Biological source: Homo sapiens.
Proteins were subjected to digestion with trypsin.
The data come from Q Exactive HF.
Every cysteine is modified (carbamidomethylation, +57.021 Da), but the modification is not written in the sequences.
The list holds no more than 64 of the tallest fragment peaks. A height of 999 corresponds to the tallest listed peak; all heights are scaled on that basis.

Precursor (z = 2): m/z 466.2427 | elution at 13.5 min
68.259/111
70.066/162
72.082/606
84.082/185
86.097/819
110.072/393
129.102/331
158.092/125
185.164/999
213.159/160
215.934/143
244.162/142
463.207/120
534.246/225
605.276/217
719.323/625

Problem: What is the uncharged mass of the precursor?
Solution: The expression (m/z − 1.00728) × 2 evaluates to 930.471 Da.

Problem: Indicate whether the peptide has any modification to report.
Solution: No reportable modification.

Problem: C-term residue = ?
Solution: The residue is arginine (R).

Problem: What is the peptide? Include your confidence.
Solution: VLNAACQR
Estimated confidence: 0.99

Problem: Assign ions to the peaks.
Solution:
imm V	72.082
imm L/I	86.097
y1-NH3	158.092
a2	185.164
b2	213.159
y3	463.207
y4	534.246
y5	605.276
y6	719.323

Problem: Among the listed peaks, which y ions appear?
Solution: y3, y4, y5 and y6.